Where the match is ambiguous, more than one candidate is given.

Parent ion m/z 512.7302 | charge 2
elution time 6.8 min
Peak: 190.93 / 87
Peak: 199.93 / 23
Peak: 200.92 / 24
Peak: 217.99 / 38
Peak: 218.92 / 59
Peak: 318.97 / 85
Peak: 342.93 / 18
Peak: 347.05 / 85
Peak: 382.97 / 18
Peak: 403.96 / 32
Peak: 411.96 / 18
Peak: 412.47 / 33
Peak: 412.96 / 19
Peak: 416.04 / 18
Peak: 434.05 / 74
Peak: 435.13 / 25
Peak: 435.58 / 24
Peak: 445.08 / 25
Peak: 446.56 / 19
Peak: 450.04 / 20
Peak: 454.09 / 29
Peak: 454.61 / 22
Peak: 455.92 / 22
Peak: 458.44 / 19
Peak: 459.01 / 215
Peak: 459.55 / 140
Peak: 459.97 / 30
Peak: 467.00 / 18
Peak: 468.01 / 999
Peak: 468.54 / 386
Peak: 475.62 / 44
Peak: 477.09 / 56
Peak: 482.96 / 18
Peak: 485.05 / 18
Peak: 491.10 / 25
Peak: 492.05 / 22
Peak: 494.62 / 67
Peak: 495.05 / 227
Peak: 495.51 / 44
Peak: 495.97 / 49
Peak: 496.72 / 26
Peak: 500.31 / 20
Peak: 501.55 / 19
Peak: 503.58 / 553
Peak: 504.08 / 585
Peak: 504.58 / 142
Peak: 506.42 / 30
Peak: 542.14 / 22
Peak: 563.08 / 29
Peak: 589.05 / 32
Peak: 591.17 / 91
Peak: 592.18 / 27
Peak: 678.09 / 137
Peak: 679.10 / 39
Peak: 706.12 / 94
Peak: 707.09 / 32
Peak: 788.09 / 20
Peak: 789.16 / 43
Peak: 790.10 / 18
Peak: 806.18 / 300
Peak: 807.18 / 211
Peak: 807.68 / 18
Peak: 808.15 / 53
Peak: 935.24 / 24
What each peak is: a2+ 190.93, y2-H2O+ 199.93, y2+ 217.99, b2+ 218.92, y3+ 318.97, b3+ 347.05, b4-NH3+ 445.08, b8-H2O++ 459.01, b8++ or y8-H2O++ 468.01, y8++ 477.09, parent-H2O++ 503.58, b5+ 591.17, b5+ iso1 592.18, y6+ 678.09, y6+ iso1 679.10, b6+ 706.12, b6+ iso1 707.09, y7+ 806.18
Call: AFKDEDTQA
Certainty: 90%
PTMs: none | Formula: C43H65N11O18 | Precursor mass error: -4.9 ppm | Intensity explained: 51% | Bond coverage: 6 of 8 | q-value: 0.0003 | From protein: Ovalbumin (SERPINB14, P01012) | Location: 188-196

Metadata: This one is from Homo sapiens. enzyme=trypsin. Precursors were fragmented using CID; instrument: LTQ Orbitrap Velos. Fragments were measured at unit resolution, so match them within 0.5 m/z.